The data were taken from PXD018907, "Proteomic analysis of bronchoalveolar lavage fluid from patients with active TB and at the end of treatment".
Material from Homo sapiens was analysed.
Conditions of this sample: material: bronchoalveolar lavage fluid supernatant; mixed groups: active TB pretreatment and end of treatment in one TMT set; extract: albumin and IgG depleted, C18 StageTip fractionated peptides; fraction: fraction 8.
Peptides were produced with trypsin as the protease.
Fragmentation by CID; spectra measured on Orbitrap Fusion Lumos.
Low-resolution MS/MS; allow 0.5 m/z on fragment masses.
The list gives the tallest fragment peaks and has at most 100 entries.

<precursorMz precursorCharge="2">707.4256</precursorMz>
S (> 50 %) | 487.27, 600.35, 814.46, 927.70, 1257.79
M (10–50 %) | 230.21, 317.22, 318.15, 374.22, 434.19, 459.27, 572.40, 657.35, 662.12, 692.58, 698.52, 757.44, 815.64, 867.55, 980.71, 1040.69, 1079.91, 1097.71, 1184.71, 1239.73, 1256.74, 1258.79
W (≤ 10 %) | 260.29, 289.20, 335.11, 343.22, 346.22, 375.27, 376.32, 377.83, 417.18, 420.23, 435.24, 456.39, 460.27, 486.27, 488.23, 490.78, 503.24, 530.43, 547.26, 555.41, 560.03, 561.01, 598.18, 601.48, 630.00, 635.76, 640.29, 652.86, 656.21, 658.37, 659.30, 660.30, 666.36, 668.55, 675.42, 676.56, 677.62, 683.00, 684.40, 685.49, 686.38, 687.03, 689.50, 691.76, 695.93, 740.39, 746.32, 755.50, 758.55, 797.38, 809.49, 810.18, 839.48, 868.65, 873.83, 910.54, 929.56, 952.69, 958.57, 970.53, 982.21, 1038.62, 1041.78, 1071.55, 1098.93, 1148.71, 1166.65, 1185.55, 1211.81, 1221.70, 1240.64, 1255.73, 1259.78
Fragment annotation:
| m/z | ion |
|---|---|
| 335.11 | y2 |
| 434.19 | y3 |
| 547.26 | y4 |
| 757.44 | y6 |
| 814.46 | y7 |
| 927.70 | y8 |
| 1040.69 | y9 |
| 1097.71 | y10 |
| 317.22 | b1 |
| 374.22 | b2 |
| 487.27 | b3 |
| 600.35 | b4 |
| 657.35 | b5 |
| 867.55 | b7 |
| 980.71 | b8 |
| 1239.73 | b10 |
| 318.15 | y2-NH3 |
| 417.18 | y3-NH3 |
| 740.39 | y6-NH3 |
| 797.38 | y7-NH3 |
| 910.54 | y8-NH3 |
| 1221.70 | b10-H2O |
| 289.20 | a1 |
| 346.22 | a2 |
| 459.27 | a3 |
| 572.40 | a4 |
| 698.52 | prec-H2O^2 |
| 375.27 | b2 iso1 |
| 435.24 | y3 iso1 |
| 488.23 | b3 iso1 |
| 601.48 | b4 iso1 |
| 658.37 | b5 iso1 |
| 758.55 | y6 iso1 |
| 815.64 | y7 iso1 |
| 868.65 | b7 iso1 |
| 1041.78 | y9 iso1 |
| 1240.64 | b10 iso1 |
Ranked matches:
1) [+229.1629]-SGLIGPLIVC[+57.0215]R, probability 0.99
Monoisotopic mass: 1412.8376 Da | Mass error: -0.7 ppm | Intensity explained: 62% | Protein: Ceruloplasmin (CP, P00450) | Residues: 891-901 | Cleavage: one end was not made by the enzyme | Stretches of unproven order: P6-L7